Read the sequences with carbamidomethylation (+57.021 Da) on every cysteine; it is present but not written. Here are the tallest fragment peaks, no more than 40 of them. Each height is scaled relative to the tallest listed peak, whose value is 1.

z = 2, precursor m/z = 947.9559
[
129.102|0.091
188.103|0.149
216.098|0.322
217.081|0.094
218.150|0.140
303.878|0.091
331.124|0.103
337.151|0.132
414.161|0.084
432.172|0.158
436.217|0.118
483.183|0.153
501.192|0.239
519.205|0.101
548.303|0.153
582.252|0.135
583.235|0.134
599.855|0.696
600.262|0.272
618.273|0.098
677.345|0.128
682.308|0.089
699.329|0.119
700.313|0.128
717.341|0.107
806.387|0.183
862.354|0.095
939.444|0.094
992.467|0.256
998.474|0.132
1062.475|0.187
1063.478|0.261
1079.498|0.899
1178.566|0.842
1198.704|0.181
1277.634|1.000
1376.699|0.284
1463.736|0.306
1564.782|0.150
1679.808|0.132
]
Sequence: NTDTSVVVSWEESKDAK (prob. 99%)
PTMs: none | Monoisotopic mass: 1893.8956 Da | Precursor error: +0.9 ppm | Matched intensity: 75% | Bonds covered: 12 of 16 | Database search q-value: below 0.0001 | Organism: Homo sapiens | Precursor neutral mass: 1893.897 Da
Ions assigned: y1-H2O 129.102; a2 188.103; b2 216.098; int(TD) 217.081; y2 218.150; b3 331.124; b4-H2O 414.161; b4 432.172; b5-H2O 501.192; b5 519.205; y5 548.303; b6-H2O 600.262; b6 618.273; y6 677.345; b7-H2O 699.329; b7-NH3 700.313; b7 717.341; y7 806.387; prec-NH3++ 939.444; y8 992.467; y9-NH3 1062.475; y9 1079.498; y10 1178.566; y11 1277.634; y12 1376.699; y13 1463.736; y14 1564.782; y15 1679.808

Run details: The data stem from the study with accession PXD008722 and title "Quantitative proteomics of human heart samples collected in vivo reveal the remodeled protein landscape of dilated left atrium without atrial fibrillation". Sample organism: Homo sapiens. Sample details: material: right atrium biopsy; clinical group: mitral valve regurgitation; fraction: 6. The enzyme used for digestion was trypsin. Precursors were fragmented using HCD; instrument: Q Exactive.